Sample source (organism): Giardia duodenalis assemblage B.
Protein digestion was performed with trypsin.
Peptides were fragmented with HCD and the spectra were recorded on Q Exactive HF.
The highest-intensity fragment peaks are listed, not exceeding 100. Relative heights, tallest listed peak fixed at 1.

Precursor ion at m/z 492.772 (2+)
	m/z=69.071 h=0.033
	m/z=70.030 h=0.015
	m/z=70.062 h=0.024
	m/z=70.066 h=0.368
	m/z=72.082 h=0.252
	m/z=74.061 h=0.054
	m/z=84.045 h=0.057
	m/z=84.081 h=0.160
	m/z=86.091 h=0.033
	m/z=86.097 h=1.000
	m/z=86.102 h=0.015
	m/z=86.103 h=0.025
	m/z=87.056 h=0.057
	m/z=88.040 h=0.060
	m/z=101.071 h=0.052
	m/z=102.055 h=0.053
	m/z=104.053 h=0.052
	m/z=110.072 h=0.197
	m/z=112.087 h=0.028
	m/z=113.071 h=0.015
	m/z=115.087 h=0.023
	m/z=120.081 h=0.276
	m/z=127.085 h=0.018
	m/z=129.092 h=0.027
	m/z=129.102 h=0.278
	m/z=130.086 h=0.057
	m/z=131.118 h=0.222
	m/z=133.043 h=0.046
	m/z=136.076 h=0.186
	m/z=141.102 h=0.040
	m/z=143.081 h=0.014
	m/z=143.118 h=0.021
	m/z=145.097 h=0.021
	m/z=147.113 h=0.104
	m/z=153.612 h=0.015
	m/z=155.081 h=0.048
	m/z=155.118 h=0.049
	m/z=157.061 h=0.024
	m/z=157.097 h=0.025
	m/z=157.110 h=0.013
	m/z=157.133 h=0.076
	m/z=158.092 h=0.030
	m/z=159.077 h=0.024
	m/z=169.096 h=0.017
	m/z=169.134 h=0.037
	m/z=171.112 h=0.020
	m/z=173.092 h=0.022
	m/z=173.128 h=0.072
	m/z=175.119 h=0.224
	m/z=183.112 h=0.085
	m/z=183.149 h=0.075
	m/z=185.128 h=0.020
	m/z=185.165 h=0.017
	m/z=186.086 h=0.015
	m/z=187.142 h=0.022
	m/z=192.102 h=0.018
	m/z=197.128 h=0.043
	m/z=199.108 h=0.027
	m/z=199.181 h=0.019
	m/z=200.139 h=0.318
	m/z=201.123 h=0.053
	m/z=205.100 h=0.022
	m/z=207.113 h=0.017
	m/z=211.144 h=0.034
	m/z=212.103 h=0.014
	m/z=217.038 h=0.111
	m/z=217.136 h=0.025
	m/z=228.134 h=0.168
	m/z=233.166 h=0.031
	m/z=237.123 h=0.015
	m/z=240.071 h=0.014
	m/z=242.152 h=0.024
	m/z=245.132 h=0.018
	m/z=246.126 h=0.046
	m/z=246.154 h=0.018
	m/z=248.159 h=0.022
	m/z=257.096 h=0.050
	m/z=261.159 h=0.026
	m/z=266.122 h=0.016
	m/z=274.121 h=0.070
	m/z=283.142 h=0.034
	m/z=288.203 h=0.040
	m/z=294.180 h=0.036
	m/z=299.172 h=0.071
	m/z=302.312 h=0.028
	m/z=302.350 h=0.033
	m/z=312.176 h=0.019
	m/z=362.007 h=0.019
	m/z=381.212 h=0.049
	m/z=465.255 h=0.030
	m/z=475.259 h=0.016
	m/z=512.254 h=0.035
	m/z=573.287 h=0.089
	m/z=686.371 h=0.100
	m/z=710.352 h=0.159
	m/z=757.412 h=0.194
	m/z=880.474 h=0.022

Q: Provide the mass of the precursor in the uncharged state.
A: The value is 983.529 Da, the product of (m/z − 1.00728) and 2.

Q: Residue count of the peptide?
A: 8 amino acid residues.

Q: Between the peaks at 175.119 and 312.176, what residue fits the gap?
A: The residue mass of histidine (H) is 137.059, which matches the gap of 137.057.

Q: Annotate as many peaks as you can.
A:
- immonium L/I, 86.097
- a1, 87.056
- immonium H, 110.072
- immonium R-NH3, 112.087
- immonium F, 120.081
- y1-H2O, 157.110
- y1-NH3, 158.092
- y1, 175.119
- a2, 200.139
- b2, 228.134
- b3, 299.172
- y2, 312.176
- y4, 573.287
- y5, 686.371
- y6, 757.412

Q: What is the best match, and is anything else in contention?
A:
  NLALNFHR - 0.98

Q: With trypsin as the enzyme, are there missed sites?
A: None.

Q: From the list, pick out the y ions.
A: y1, y2, y4, y5 and y6.